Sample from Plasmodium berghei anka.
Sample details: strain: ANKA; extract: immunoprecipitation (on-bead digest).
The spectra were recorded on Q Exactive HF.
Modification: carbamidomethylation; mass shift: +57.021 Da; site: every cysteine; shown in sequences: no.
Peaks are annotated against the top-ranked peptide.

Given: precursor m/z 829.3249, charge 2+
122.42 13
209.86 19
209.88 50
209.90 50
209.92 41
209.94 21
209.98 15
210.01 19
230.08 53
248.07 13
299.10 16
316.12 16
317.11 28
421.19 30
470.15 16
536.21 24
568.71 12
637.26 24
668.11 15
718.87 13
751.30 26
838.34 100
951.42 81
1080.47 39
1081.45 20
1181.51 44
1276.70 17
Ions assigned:
ion	m/z
y3 +NCK	421.19
y4 +N(deam)	536.21
y5 +T	637.26
y6 +N	751.30
y7 +S	838.34
y8 +L	951.42
y9 +E	1080.47
y10 +T	1181.51
b2 +DN	230.08
b3 +S	317.11
b3-18	299.10
int(SC)	248.07
y9 13C	1081.45
Possible peptides:
1) DNSCTELSNTN(deam)NCK (fairly high, 95%)
Share of listed intensity explained: 61% | Backbone bonds with an ion: 10 of 13